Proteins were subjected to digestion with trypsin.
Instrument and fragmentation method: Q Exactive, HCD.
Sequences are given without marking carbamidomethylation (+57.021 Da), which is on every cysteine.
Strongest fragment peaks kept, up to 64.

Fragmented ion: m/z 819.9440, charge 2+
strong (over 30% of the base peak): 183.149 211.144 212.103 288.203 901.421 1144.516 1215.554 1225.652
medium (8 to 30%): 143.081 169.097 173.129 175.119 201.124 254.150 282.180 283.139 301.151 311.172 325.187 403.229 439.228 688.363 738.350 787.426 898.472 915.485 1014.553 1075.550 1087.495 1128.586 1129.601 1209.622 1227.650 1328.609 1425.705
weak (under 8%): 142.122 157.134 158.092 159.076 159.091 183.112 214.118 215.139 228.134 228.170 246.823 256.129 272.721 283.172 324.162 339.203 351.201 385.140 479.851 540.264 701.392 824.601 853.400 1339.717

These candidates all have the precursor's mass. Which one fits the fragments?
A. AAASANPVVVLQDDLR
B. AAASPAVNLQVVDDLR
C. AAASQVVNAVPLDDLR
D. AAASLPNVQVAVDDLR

(D)
Counting the matched b and y ions gives 6 for A, 6 for B, 6 for C and 12 for D.

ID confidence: 99%
Ion assignments: 1225.652 = y11, 288.203 = y2, 403.229 = y3, 688.363 = y6, 915.485 = y8, 325.187 = int(LPN), 283.139 = b4-H2O, 787.426 = y7, 311.172 = int(PNV), 439.228 = int(PNVQ), 301.151 = b4, 175.119 = y1, 143.081 = b2, 1014.553 = y9, 898.472 = y8-NH3, 1128.586 = y10, 214.118 = b3, 158.092 = y1-NH3